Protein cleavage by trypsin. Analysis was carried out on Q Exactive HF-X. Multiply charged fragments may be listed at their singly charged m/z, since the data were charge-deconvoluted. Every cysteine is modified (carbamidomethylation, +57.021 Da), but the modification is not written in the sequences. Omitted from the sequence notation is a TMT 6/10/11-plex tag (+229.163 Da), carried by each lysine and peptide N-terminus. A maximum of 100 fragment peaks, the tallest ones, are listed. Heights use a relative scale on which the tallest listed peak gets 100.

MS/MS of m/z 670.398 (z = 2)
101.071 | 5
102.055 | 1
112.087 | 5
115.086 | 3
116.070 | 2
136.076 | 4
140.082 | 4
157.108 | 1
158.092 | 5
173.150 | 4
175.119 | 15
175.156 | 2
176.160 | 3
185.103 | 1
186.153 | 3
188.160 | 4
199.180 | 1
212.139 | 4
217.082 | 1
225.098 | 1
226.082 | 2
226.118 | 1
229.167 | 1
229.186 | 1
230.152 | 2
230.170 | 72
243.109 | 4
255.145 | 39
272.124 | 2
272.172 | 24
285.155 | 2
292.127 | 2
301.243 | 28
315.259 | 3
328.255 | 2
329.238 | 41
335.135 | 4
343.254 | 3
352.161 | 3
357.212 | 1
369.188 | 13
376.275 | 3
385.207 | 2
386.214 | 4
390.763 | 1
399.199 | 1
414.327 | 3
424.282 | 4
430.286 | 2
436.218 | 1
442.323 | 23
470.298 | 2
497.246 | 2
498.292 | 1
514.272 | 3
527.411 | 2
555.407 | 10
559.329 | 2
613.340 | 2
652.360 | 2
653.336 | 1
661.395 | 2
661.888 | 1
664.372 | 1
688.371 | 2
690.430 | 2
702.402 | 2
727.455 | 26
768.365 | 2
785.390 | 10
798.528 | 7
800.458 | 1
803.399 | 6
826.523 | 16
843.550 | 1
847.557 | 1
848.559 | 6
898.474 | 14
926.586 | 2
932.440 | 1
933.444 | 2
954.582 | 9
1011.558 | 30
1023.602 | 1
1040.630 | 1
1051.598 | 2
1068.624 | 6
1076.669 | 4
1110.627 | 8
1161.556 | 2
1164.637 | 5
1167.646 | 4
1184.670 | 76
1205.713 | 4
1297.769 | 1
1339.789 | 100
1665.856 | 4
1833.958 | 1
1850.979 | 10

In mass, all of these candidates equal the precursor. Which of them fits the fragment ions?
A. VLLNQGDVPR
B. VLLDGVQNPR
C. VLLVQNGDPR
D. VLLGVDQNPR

The answer is B.

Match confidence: firm
Annotation:
y_1: 175.119
y_2: 272.172
y_3: 386.214
y_4: 514.272
y_5: 613.340
y_7: 785.390
y_8: 898.474
y_9: 1011.558
b_1: 329.238
b_2: 442.323
b_3: 555.407
b_5: 727.455
b_6: 826.523
b_7: 954.582
b_8: 1068.624
y_1-H2O: 157.108
y_1-NH3: 158.092
y_2-NH3: 255.145
y_3-NH3: 369.188
y_4-NH3: 497.246
y_6-NH3: 653.336
y_7-NH3: 768.365
b_8-NH3: 1051.598
a_1: 301.243
a_2: 414.327
a_3: 527.411
a_6: 798.528
a_7: 926.586
a_8: 1040.630
p-H2O²⁺: 661.395
p-NH3²⁺: 661.888
p: 1339.789
internal QN: 243.109
internal DGV: 272.124
internal GVQ: 285.155
internal LDGV: 385.207
internal GVQN: 399.199
immonium Q: 101.071
immonium R-NH3: 112.087
tag ion: 230.170